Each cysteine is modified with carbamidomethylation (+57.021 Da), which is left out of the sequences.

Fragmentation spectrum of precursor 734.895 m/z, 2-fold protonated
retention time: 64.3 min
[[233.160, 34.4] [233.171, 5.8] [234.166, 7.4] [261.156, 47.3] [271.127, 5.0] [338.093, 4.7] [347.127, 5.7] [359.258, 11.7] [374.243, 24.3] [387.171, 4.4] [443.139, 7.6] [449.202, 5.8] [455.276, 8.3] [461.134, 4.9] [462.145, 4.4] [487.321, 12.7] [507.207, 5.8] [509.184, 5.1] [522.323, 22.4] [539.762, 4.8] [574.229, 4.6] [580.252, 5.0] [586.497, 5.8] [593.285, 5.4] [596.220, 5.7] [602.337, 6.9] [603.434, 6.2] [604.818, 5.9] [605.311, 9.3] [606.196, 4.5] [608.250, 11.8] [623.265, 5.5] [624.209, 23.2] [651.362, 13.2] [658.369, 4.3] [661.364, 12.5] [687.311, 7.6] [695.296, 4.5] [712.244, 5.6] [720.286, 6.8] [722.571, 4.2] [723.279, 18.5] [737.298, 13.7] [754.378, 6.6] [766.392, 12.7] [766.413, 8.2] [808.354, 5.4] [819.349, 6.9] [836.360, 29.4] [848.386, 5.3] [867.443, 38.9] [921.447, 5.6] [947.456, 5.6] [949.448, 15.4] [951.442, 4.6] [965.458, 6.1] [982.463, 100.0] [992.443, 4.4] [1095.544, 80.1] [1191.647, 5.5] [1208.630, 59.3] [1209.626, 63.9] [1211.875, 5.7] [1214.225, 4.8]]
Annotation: 359.258 y3 +VLK, 522.323 y4 +Y, 651.362 y5 +E, 766.392 y6 +D, 867.443 y7 +T, 982.463 y8 +D, 1095.544 y9 +L, 1208.630 y10 +I, 604.818 y10 2+, 661.364 y11 2+ +I, 261.156 b2 +FI, 374.243 b3 +I, 487.321 b4 +L, 602.337 b5 +D, 947.456 b8 +TDE, 539.762 y9-NH3 2+, 233.160 a2, 507.207 int(DEYV), 509.184 int(TDEY), 1209.626 y10 M+1
Best candidate: FIILDTDEYVLK (0.99)
PTMs: none; Monoisotopic mass: 1467.7861 Da; Bond coverage: 9 of 11; Neutral mass: 1467.775 Da; Order taken from the database: V10-K12

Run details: Sample details: organism: Macaca fascicularis; material: sperm. Cleaved with trypsin. Recorded on timsTOF Pro.